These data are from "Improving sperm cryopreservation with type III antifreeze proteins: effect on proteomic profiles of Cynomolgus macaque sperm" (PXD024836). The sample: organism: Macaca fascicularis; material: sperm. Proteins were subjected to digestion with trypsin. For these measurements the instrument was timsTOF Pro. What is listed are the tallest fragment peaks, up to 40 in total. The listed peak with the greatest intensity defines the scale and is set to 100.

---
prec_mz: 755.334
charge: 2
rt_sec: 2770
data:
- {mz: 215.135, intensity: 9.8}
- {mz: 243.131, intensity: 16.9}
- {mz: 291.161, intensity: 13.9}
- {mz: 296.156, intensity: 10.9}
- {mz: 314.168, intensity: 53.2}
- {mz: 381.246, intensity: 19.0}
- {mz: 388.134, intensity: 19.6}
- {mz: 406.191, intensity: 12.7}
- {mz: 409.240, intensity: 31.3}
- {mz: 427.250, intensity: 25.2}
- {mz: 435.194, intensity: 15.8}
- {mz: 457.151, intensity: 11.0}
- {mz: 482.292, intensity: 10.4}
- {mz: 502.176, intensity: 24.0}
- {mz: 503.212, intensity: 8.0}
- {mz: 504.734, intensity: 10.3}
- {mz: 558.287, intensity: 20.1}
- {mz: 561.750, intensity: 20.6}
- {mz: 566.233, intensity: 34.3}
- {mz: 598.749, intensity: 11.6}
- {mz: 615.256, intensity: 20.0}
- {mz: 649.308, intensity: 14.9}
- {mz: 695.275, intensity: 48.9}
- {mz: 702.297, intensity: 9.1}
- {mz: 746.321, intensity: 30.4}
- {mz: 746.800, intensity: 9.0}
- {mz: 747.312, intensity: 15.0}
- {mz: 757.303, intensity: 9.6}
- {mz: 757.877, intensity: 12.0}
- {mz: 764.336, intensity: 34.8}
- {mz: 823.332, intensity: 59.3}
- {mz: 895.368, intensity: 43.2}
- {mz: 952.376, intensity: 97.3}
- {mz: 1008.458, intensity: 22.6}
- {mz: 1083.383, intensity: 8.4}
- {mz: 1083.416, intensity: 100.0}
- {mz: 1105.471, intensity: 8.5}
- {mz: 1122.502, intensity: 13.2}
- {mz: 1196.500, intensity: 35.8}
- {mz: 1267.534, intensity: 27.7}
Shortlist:
1) ELALMEQEMMER - high, 99%
Modified residues: none | Molecular formula: C61H104N16O22S3 | Explained intensity: 63% | Bond coverage: 8 of 11 | Measured neutral mass: 1508.653 Da | Stretches of unproven order: E1-L2, M10-R12
Ion assignments: [(215.135, "a2"), (243.131, "b2"), (296.156, "b3-H2O"), (314.168, "b3"), (409.240, "b4-H2O"), (427.250, "b4"), (435.194, "y3"), (558.287, "b5"), (566.233, "y4"), (598.749, "y9²⁺"), (695.275, "y5"), (746.321, "parent-H2O²⁺"), (823.332, "y6"), (952.376, "y7"), (1083.416, "y8"), (1196.500, "y9"), (1267.534, "y10")]